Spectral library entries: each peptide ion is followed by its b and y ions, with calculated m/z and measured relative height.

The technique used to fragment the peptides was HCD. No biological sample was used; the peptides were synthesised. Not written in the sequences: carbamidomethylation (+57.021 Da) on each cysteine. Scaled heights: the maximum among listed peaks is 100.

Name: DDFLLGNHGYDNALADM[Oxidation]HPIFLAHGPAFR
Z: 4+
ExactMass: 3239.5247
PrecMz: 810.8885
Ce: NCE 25
Mass | I(rel) | ion
175.12 | 8 | y1
231.06 | 22 | b2
342.68 | 43 | y6^2
378.13 | 91 | b3
490.28 | 16 | y4
491.21 | 56 | b4
503.93 | 18 | y13^3
542.27 | 11 | y14^3
547.30 | 50 | y5
565.95 | 24 | y15^3
603.65 | 13 | y16^3
604.30 | 35 | b5
613.35 | 34 | y11^2
627.33 | 6 | y17^3
665.34 | 13 | y18^3
681.29 | 20 | b12^2
681.88 | 14 | y12^2
684.36 | 24 | y6
703.68 | 8 | y19^3
716.81 | 73 | b13^2
755.39 | 39 | y13^2
755.39 | 39 | y7
773.35 | 17 | b14^2
812.91 | 48 | y14^2
822.73 | 20 | y22^3
848.42 | 100 | y15^2
860.74 | 12 | y23^3
879.75 | 59 | y24^3
904.97 | 38 | y16^2
912.42 | 10 | b8
917.45 | 63 | y25^3
940.49 | 11 | y17^2
955.14 | 25 | y26^3
997.51 | 11 | y18^2
1055.02 | 9 | y19^2
1225.68 | 8 | y11
1279.09 | 15 | b23^2
1432.61 | 18 | b13

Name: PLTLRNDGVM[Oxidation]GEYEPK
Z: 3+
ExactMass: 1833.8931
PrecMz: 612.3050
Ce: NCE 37
Mass | I(rel) | ion
147.11 | 20 | y1
187.11 | 2 | y3^2
211.14 | 19 | b2
244.17 | 100 | y2
312.19 | 5 | b3
373.21 | 3 | y3
405.73 | 2 | b7^2
434.24 | 3 | b8^2
483.77 | 3 | b9^2
536.27 | 8 | y4
585.80 | 2 | b11^2
650.32 | 2 | b12^2
665.31 | 2 | y5
722.34 | 11 | y6
762.36 | 2 | y13^2
810.45 | 5 | b7
812.89 | 9 | y14^2
867.47 | 15 | b8
966.54 | 8 | b9
1299.64 | 1 | b12

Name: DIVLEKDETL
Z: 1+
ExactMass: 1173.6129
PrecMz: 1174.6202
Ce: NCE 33
Mass | I(rel) | ion
132.10 | 1 | y1
229.12 | 50 | b2
233.15 | 2 | y2
328.19 | 100 | b3
362.19 | 1 | y3
441.27 | 27 | b4
477.22 | 1 | y4
570.31 | 11 | b5
605.31 | 36 | y5
734.36 | 13 | y6
813.44 | 26 | b7
847.44 | 9 | y7
942.48 | 15 | b8
946.51 | 3 | y8
1043.53 | 5 | b9
1059.59 | 1 | y9

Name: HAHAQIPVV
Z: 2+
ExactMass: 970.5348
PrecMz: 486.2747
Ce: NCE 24
Mass | I(rel) | ion
118.09 | 3 | y1
209.10 | 1 | b2
217.15 | 2 | y2
273.13 | 3 | b5^2
314.21 | 65 | y3
329.67 | 27 | b6^2
346.16 | 1 | b3
378.20 | 73 | b7^2
417.20 | 2 | b4
427.29 | 4 | y4
427.74 | 54 | b8^2
545.26 | 14 | b5
555.35 | 1 | y5
626.39 | 1 | y6
658.34 | 100 | b6
755.39 | 1 | b7
763.45 | 1 | y7
854.46 | 7 | b8

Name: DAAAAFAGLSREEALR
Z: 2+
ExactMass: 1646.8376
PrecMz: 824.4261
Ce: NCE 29
Mass | I(rel) | ion
175.12 | 23 | y1
187.07 | 6 | b2
258.11 | 14 | b3
288.20 | 2 | y2
329.15 | 12 | b4
359.24 | 15 | y3
400.18 | 13 | b5
487.27 | 1 | y8^2
488.28 | 9 | y4
515.79 | 2 | y9^2
547.25 | 5 | b6
551.30 | 2 | y10^2
617.33 | 3 | y5
618.29 | 3 | b7
624.84 | 1 | y11^2
660.36 | 3 | y12^2
675.31 | 1 | b8
680.83 | 1 | b14^2
695.88 | 3 | y13^2
731.39 | 3 | y14^2
766.91 | 100 | y15^2
788.39 | 1 | b9
860.46 | 2 | y7
1030.56 | 2 | y9
1031.53 | 2 | b11
1101.60 | 1 | y10
1160.57 | 5 | b12
1248.67 | 1 | y11
1289.61 | 8 | b13
1319.71 | 1 | y12
1360.65 | 2 | b14
1473.73 | 9 | b15

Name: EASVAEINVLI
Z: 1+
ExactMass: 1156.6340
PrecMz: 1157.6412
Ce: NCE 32
Mass | I(rel) | ion
201.09 | 96 | b2
245.19 | 9 | y2
288.12 | 40 | b3
387.19 | 64 | b4
458.22 | 86 | b5
587.27 | 100 | b6
700.35 | 36 | b7
814.39 | 34 | b8
913.46 | 53 | b9

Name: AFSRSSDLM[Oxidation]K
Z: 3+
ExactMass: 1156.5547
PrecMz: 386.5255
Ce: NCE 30
Mass | I(rel) | ion
147.11 | 40 | y1
219.11 | 11 | b2
294.15 | 20 | y2
407.23 | 19 | y3
426.72 | 4 | y7^2
470.23 | 100 | y8^2
522.26 | 2 | y4
543.77 | 49 | y9^2
609.29 | 1 | y5
696.32 | 4 | y6
751.34 | 4 | b7

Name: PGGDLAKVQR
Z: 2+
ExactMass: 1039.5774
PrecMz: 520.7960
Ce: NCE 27
Mass | I(rel) | ion
175.12 | 24 | y1
212.10 | 13 | b3
303.18 | 17 | y2
327.13 | 58 | b4
402.25 | 31 | y3
440.21 | 19 | b5
443.76 | 33 | y8^2
472.27 | 100 | y9^2
511.25 | 32 | b6
530.34 | 47 | y4
601.38 | 58 | y5
714.46 | 42 | y6
829.49 | 12 | y7
866.47 | 14 | b9
886.51 | 11 | y8
943.53 | 63 | y9

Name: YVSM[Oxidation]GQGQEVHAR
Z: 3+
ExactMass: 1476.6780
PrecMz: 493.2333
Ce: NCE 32
Mass | I(rel) | ion
175.12 | 32 | y1
246.16 | 31 | y2
263.14 | 34 | b2
383.21 | 57 | y3
482.28 | 32 | y4
491.25 | 43 | y9^2
564.76 | 12 | y10^2
608.28 | 35 | y11^2
611.33 | 47 | y5
739.38 | 17 | y6
796.41 | 100 | y7
981.49 | 81 | y9

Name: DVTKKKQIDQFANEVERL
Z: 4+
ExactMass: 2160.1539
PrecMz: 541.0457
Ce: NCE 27
Mass | I(rel) | ion
132.10 | 13 | y1
215.10 | 13 | b2
258.66 | 7 | y4^2
288.20 | 11 | y2
316.15 | 2 | b3
380.20 | 5 | y6^2
395.56 | 2 | b10^3
417.25 | 100 | y3
444.58 | 6 | b11^3
468.26 | 4 | b12^3
471.29 | 3 | b8^2
506.28 | 6 | b13^3
516.31 | 64 | y4
528.81 | 5 | b9^2
549.29 | 9 | b14^3
572.34 | 3 | b5
592.84 | 42 | b10^2
645.36 | 27 | y5
666.37 | 69 | b11^2
701.89 | 46 | b12^2
758.91 | 35 | b13^2
759.40 | 73 | y6
823.43 | 23 | b14^2
830.44 | 3 | y7
859.47 | 2 | y14^2

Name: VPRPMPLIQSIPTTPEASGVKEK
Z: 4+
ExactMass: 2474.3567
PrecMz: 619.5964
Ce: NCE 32
Mass | I(rel) | ion
147.11 | 5 | y1
197.13 | 1 | b2
276.16 | 4 | y2
291.17 | 5 | b5^2
339.69 | 11 | b6^2
353.23 | 2 | b3
359.71 | 1 | y7^2
396.23 | 8 | b7^2
404.25 | 5 | y3
415.22 | 10 | y12^3
452.78 | 8 | b8^2
472.76 | 23 | y9^2
503.32 | 2 | y4
516.80 | 8 | b9^2
523.28 | 15 | y10^2
560.32 | 11 | b10^2
573.80 | 3 | y11^2
581.32 | 29 | b5
622.33 | 100 | y12^2
647.37 | 7 | y6
678.87 | 7 | y13^2
718.41 | 10 | y7
722.39 | 5 | y14^2
786.42 | 3 | y15^2
791.46 | 68 | b7
847.45 | 4 | y8
904.54 | 25 | b8
944.50 | 44 | y9
1032.60 | 2 | b9
1045.55 | 9 | y10
1119.63 | 6 | b10
1146.60 | 5 | y11
1232.72 | 3 | b11
1243.65 | 19 | y12

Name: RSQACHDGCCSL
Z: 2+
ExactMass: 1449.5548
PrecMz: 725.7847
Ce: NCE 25
Mass | I(rel) | ion
372.20 | 6 | b3
379.16 | 25 | y3
443.24 | 19 | b4
536.71 | 29 | b9^2
596.22 | 20 | y5
603.27 | 24 | b5
616.72 | 99 | b10^2
660.24 | 100 | b11^2
711.24 | 16 | y6
740.33 | 47 | b6
848.30 | 25 | y7
855.35 | 49 | b7
912.37 | 8 | b8
1008.33 | 15 | y8
1072.40 | 28 | b9
1079.37 | 6 | y9

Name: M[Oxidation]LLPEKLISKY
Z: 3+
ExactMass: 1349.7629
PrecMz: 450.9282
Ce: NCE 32
Mass | I(rel) | ion
182.08 | 31 | y1
199.11 | 15 | y3^2
255.65 | 2 | y4^2
261.13 | 30 | b2
310.18 | 32 | y2
312.19 | 4 | y5^2
374.21 | 29 | b3
376.24 | 5 | y6^2
397.21 | 52 | y3
440.76 | 2 | y7^2
489.29 | 100 | y8^2
510.29 | 38 | y4
545.83 | 14 | y9^2
585.35 | 2 | b10^2
600.31 | 1 | b5
623.38 | 24 | y5
751.47 | 16 | y6
841.49 | 1 | b7
880.51 | 10 | y7
977.57 | 11 | y8